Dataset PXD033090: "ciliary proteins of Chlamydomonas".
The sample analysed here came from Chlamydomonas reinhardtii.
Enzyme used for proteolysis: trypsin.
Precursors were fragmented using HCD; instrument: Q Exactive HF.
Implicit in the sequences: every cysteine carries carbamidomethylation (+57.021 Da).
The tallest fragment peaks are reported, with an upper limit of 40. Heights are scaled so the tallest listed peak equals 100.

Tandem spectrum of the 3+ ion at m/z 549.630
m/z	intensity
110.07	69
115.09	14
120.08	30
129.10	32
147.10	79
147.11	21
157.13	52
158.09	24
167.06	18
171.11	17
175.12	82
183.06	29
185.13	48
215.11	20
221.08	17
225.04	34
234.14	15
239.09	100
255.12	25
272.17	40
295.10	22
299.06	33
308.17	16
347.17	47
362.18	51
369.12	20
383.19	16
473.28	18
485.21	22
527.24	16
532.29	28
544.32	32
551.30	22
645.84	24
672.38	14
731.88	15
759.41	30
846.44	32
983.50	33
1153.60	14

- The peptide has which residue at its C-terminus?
  R, that is, arginine.

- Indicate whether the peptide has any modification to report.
  Modifications to report: none.

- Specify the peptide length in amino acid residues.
  It has 16 residues.

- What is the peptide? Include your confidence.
  LAATHGIHSSQAVQAR - 99%

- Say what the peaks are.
  110.07 is imm. H, 157.13 is a2, 158.09 is y1-NH3, 171.11 is internal GI, 175.12 is y1, 185.13 is b2, 308.17 is internal HGI, 473.28 is y4, 544.32 is y5, 645.84 is y12^2, 672.38 is y6, 731.88 is y14^2, 759.41 is y7, 846.44 is y8, 983.50 is y9, 1153.60 is y11

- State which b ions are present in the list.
  b2.

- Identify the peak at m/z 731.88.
  m/z 731.88 is identified as y14^2, representing the last 14 residues (ATHGIHSSQAVQAR), charge 2+.

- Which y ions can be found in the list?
  y1, y4, y5, y6, y7, y8, y9, y11, y12 and y14.

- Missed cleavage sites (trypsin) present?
  Missed cleavages: none.